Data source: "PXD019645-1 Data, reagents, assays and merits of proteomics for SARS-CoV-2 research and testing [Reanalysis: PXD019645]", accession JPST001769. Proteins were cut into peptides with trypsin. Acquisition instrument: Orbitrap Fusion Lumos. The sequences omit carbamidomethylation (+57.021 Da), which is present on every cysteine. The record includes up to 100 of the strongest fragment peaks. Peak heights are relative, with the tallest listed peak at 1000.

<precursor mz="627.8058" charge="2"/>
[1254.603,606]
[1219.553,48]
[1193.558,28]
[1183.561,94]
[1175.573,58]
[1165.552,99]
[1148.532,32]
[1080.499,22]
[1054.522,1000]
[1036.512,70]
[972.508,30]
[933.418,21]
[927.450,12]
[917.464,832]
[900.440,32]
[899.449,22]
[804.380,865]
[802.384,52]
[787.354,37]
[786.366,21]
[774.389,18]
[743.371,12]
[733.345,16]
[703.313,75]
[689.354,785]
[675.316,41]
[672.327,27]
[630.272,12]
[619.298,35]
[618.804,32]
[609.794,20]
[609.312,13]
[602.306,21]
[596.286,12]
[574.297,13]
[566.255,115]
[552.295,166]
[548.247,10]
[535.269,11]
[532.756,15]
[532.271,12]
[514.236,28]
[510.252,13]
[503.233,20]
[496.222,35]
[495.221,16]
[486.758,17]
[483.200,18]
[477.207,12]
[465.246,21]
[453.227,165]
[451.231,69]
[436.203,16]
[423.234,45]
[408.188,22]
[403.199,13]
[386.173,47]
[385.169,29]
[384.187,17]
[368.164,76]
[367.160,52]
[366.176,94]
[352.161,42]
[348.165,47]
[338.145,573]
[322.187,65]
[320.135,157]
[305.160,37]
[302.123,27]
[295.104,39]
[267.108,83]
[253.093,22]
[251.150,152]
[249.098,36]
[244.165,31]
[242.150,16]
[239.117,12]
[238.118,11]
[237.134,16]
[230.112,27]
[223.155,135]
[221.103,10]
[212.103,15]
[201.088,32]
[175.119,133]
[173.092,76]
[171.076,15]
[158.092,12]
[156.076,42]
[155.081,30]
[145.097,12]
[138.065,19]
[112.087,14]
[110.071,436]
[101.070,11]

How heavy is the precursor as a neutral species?
The m/z less the proton mass (1.00728), all multiplied by 2, is 1253.597 Da.

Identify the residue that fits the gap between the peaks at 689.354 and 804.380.
Difference 115.026, in line with aspartate (D) (residue mass 115.027).

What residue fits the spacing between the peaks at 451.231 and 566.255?
The gap amounts to 115.024; the matching residue is aspartate (D) at residue mass 115.027.

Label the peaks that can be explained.
- 175.119: y1 +R
- 322.187: y2 +F
- 453.227: y3 +M
- 552.295: y4 +V
- 689.354: y5 +H
- 804.380: y6 +D
- 917.464: y7 +L
- 1054.522: y8 +H
- 1183.561: y9 +E
- 201.088: b2 +AE
- 338.145: b3 +H
- 451.231: b4 +L
- 566.255: b5 +D
- 703.313: b6 +H
- 352.161: b6^2+
- 802.384: b7 +V
- 933.418: b8 +M
- 1080.499: b9 +F
- 158.092: y1-NH3
- 305.160: y2-NH3
- 436.203: y3-NH3
- 535.269: y4-NH3
- 672.327: y5-NH3
- 786.366: y6-H2O
- 787.354: y6-NH3
- 899.449: y7-H2O
- 900.440: y7-NH3
- 1036.512: y8-H2O
- 1165.552: y9-H2O
- 320.135: b3-H2O
- 548.247: b5-H2O
- 173.092: a2
- 423.234: a4
- 675.316: a6
- 774.389: a7
- 618.804: prec-H2O^2+
- 619.298: prec-NH3^2+
- 1254.603: prec
- 223.155: HL-CO internal
- 237.134: HV internal
- 249.098: EH-H2O internal
- 251.150: HL internal
- 253.093: DH internal
- 267.108: EH internal
- 366.176: HLD internal
- 465.246: LDHV internal
- 483.200: DHVM internal
- 495.221: EHLD internal
- 503.233: HLDH internal
- 110.071: imm H
- 112.087: imm R-NH3

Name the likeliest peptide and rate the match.
AEHLDHVMFR
Confidence: near certain

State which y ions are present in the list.
y1, y2, y3, y4, y5, y6, y7, y8 and y9.

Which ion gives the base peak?
At m/z 1054.522: y8, corresponding to the last 8 residues (HLDHVMFR), charge 1+.